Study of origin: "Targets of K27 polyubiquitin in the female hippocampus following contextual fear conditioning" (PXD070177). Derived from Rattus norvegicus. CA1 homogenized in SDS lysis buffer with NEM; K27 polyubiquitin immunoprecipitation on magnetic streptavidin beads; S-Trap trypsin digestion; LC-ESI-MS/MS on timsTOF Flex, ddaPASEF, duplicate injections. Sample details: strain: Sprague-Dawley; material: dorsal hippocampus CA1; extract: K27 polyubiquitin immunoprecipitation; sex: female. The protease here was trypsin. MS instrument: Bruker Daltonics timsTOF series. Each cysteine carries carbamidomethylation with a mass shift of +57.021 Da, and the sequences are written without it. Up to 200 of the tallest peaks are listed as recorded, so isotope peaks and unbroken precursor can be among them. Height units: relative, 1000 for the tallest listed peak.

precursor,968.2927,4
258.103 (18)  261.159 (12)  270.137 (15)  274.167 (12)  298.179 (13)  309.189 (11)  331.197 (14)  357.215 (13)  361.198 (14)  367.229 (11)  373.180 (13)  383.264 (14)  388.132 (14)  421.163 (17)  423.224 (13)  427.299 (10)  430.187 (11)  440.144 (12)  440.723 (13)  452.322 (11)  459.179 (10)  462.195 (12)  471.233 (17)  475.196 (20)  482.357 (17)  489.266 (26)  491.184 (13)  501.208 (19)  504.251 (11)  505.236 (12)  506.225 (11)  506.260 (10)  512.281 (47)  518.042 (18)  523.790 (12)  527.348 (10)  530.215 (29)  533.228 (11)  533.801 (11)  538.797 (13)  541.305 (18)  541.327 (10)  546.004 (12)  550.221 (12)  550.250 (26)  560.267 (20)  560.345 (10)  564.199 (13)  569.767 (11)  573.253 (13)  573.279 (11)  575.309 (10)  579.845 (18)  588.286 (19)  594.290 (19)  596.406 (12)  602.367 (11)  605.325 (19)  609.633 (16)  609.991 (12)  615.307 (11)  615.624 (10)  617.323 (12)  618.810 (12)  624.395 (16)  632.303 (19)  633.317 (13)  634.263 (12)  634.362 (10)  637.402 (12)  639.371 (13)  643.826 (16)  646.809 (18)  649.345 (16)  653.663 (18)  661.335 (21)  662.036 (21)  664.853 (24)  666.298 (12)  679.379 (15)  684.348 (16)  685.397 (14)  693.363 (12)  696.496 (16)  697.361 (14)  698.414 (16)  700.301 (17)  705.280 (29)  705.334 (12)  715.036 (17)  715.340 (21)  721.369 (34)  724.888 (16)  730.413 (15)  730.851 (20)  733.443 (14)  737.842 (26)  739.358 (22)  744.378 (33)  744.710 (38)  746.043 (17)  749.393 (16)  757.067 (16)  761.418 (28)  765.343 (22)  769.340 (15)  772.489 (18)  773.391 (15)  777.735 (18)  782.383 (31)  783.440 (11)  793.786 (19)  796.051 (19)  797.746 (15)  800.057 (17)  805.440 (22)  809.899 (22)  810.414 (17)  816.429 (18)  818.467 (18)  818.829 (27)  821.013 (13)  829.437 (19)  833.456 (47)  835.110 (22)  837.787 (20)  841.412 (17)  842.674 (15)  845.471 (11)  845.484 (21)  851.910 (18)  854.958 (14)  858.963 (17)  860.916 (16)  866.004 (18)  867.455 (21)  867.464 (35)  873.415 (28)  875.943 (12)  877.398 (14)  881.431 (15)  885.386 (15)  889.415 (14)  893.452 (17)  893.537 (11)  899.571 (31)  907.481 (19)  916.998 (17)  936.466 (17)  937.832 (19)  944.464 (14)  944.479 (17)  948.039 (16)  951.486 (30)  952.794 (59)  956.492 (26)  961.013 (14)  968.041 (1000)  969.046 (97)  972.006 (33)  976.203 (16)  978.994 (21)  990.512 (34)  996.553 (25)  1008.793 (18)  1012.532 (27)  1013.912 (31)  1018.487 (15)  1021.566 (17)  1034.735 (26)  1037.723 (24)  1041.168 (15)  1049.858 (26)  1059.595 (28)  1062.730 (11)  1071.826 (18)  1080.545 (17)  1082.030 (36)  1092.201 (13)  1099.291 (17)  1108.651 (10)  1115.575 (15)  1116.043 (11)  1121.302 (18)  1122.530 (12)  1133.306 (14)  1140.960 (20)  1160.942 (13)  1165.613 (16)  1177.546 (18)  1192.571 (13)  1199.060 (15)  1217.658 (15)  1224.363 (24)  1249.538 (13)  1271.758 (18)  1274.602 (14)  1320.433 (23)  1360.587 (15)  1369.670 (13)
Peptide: ASGRLGTRAMVYYM(+15.99)STTIIAAVLGVILVLAIHPGNPK (very weak, 35%) / ASGRLGTRAM(+15.99)VYYMSTTIIAAVLGVILVLAIHPGNPK (very weak, 25%)
Observed mass: 3869.142 Da
Annotated peaks under the best match:
mz,ion
512.281,y5
579.845,y11++
632.303,y6-NH3
649.345,y6
744.378,b21+++
744.710,b21+++ iso1
816.429,y8-NH3
833.456,y8
881.431,b16++
1080.545,b20++
1116.043,b21++
1165.613,b22++
1271.758,y12